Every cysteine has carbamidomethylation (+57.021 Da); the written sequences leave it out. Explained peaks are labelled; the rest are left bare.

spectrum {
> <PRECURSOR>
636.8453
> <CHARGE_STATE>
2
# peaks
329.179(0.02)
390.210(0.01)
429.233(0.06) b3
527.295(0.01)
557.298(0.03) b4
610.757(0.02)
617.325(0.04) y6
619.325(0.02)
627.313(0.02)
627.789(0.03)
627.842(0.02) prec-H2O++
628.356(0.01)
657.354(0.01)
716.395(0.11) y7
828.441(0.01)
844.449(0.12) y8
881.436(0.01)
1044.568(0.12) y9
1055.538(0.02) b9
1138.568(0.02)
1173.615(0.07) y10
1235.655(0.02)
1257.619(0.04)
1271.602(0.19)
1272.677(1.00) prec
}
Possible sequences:
* VEK(+72.02)QVNDAVAK (fairly high)
Calculated mass: 1271.6721 Da
Share of listed intensity explained: 78%
Cleavages seen: 6 of 10
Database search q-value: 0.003
Protein match: Succinate-semialdehyde dehydrogenase, mitochondrial (Aldh5a1, Q8BWF0)
Taxon: Mus musculus
Order not fixed by the main ion series: N6-V9, A10-K11

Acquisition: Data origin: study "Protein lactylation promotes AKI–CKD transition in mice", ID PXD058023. Material from Mus musculus was analysed. Recorded for this sample: material: kidney. The protease here was trypsin. Spectra were acquired on timsTOF Pro. Fragments with a clear isotope pattern were recalculated as singly charged ions.